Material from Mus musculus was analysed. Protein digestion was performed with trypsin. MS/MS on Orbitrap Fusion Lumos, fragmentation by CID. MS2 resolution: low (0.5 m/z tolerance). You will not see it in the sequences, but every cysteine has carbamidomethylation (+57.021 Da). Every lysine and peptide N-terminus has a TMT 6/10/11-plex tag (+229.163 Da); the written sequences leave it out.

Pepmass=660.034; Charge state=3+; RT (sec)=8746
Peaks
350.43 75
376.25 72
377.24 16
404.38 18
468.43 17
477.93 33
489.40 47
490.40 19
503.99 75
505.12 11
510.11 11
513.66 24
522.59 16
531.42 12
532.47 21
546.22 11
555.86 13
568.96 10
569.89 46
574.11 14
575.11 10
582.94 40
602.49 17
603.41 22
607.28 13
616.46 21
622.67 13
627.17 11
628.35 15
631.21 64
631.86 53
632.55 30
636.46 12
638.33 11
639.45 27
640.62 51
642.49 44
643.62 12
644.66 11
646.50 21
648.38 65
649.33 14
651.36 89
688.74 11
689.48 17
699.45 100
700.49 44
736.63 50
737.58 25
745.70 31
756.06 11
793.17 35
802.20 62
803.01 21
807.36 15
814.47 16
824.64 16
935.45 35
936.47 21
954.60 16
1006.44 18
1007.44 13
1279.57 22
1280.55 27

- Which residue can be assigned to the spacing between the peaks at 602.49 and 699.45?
  Here the gap is 96.96, a match for proline (P) with its residue mass of 97.05.

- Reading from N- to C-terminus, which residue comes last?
  Lysine, symbol K.

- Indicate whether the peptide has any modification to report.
  None.

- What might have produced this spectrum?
  DYVEAQAGTDPLLK
Confidence: 99%
Could also be: none found

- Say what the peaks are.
  350.43 = y4^2, 376.25 = y1, 377.24 = y1 iso1, 489.40 = y2, 490.40 = y2 iso1, 503.99 = b7^2, 522.59 = y8^2, 532.47 = b8^2, 582.94 = b9^2, 602.49 = y3, 607.28 = b3, 640.62 = b10^2, 688.74 = b11^2, 699.45 = y4, 700.49 = y4 iso1, 745.70 = b12^2, 793.17 = b13-18^2, 802.20 = b13^2, 807.36 = b5, 814.47 = y5, 935.45 = b6, 936.47 = b6 iso1, 954.60 = y7-18, 1006.44 = b7, 1007.44 = b7 iso1, 1279.57 = b10

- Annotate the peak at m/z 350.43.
  The signal at m/z 350.43 is annotated y4^2: the last 4 residues (PLLK), charge 2+.